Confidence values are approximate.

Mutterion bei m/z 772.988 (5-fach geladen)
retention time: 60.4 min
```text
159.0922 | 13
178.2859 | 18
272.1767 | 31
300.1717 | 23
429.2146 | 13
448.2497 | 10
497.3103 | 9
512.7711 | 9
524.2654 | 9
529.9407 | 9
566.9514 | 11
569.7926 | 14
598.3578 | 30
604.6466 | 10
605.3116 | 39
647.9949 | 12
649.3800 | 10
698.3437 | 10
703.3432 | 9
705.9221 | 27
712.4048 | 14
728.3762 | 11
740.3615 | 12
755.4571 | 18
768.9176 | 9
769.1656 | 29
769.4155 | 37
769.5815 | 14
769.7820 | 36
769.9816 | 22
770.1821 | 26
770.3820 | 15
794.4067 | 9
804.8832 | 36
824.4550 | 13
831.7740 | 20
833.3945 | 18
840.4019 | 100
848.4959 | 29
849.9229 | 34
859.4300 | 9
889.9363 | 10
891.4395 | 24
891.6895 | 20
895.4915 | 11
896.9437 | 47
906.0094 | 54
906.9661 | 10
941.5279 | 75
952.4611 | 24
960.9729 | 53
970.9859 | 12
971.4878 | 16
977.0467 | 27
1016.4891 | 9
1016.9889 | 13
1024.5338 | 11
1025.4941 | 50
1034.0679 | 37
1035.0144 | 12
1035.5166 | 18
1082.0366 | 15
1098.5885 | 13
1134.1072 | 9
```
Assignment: WLELGLTDE(me)EKQNQLEQLAEQYDELKHE(me)FEK, probability 5% or WLELGLTDE(me)EKQNQLEQLAEQYDELKHEFE(me)K, probability 5% or WLELGLTDEE(me)KQNQLEQLAEQYDELKHE(me)FEK, probability 5% or WLELGLTDEE(me)KQNQLEQLAEQYDELKHEFE(me)K, probability 5%
The fragments leave the site open.
Neutral mass: 3859.904 Da
Fragment ions for the first candidate:
- 840.4019: y13²⁺
- 960.9729: y15²⁺
- 1025.4941: y16²⁺
- 896.9437: y14²⁺
- 804.8832: y12²⁺
- 769.7820: precursor-NH3⁵⁺ iso1
- 849.9229: b14²⁺
- 272.1767: a2
- 770.1821: precursor-NH3⁵⁺ iso3
- 952.4611: y15-NH3²⁺
- 300.1717: b2
- 769.9816: precursor-NH3⁵⁺ iso2
- 1035.5166: b17²⁺ iso1
- 971.4878: b16²⁺ iso1
- 1082.0366: y17²⁺
- 712.4048: b6
- 769.5815: precursor-NH3⁵⁺
- 429.2146: b3
- 159.0922: Imm-W
- 1016.9889: y16-NH3²⁺
- 1035.0144: b17²⁺
- 740.3615: y11²⁺
- 970.9859: b16²⁺
- 1016.4891: y16-H2O²⁺
- 703.3432: y5

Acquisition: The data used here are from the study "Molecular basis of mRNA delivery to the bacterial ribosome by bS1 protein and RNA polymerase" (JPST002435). Species sampled: Escherichia coli. Whole-cell cross-linking of E. coli, RpoB pull-down, digestion, peptide size-exclusion chromatography fractionation; LC-MS/MS on Orbitrap Fusion Lumos. Recorded for this sample: fraction: peptide SEC fraction 6. Proteolysis: trypsin. The instrument was Orbitrap Fusion Lumos, and the fragmentation method was HCD.